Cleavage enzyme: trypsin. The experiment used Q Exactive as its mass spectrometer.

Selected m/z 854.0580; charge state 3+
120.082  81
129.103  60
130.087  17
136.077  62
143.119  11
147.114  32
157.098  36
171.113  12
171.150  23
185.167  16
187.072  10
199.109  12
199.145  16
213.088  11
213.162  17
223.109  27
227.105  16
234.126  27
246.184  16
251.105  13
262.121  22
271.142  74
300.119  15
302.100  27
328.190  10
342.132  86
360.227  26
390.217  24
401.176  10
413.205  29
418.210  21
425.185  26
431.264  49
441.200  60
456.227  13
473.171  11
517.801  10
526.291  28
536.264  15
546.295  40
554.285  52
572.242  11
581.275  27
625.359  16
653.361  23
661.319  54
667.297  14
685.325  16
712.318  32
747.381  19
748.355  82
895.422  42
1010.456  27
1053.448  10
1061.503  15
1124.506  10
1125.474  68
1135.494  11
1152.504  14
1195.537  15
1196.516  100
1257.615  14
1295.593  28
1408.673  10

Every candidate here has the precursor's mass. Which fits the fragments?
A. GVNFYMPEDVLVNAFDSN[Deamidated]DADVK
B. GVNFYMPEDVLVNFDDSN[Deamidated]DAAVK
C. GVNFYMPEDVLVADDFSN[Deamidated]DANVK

Pick C, GVNFYMPEDVLVADDFSN[Deamidated]DANVK.

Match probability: 99%
Identified fragments:
immonium F 120.082
a2 129.103
y1-NH3 130.087
immonium Y 136.077
int VA-CO 143.119
y1 147.114
b2 157.098
int VA 171.113
int VL-CO 185.167
int AD 187.072
int PE-CO 199.109
int VL 213.162
int PE 227.105
int NF-CO 234.126
y2 246.184
int NF 262.121
b3 271.142
int ADD 302.100
int DVL 328.190
int PED 342.132
y3 360.227
a4 390.217
b4 418.210
int NFY 425.185
y4 431.264
int PEDV 441.200
int MPED 473.171
y5 546.295
int PEDVL 554.285
b5 581.275
y6 661.319
b6 712.318
y7 748.355
y8 895.422
y9 1010.456
b9 1053.448
y10 1125.474
b10-NH3 1135.494
b10 1152.504
y11 1196.516
y12 1295.593
y13 1408.673